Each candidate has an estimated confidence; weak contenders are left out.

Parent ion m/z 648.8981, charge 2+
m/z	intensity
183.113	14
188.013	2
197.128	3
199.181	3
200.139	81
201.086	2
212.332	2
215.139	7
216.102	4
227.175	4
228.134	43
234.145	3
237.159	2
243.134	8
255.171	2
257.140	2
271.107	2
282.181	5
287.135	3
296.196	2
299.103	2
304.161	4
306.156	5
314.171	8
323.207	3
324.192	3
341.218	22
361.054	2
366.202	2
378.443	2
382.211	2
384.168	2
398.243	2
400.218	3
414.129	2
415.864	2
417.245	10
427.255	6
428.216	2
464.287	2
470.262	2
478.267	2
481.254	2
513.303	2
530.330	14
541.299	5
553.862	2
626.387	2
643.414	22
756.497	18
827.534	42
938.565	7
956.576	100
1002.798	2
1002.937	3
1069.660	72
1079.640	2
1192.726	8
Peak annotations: 199.181 internal LI-CO | 200.139 a2 | 201.086 internal EA | 215.139 internal IE-CO | 227.175 internal LI | 228.134 b2 | 243.134 internal IE | 287.135 y2-NH3 | 304.161 y2 | 314.171 internal IEA | 323.207 b3-H2O | 324.192 b3-NH3 | 341.218 b3 | 400.218 y3-NH3 | 417.245 y3 | 427.255 internal LIEA | 470.262 b4 | 513.303 y4-NH3 | 530.330 y4 | 541.299 b5 | 626.387 y5-NH3 | 643.414 y5 | 756.497 y6 | 827.534 y7 | 938.565 y8-H2O | 956.576 y8 | 1069.660 y9
Suggested sequence: NLIEALLILER
ID confidence: 99%
Calculated mass: 1295.7813 Da | Precursor error: +0.3 ppm | Bond coverage: 8 of 10 | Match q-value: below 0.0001 | Protein: Sigma-54-dependent transcriptional regulator (CT1497, Q8KCC5) | Organism: Chlorobaculum tepidum | Observed mass: 1295.782 Da

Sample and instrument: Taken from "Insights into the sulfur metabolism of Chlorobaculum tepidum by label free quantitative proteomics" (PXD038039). Organism(s): Chlorobaculum tepidum TLS. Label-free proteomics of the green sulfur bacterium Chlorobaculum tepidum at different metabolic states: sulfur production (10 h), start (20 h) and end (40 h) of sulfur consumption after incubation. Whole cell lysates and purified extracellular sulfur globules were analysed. The sample: material: whole cell lysate; time: 20 hours post incubation. For digestion, trypsin was used. Fragmentation: HCD.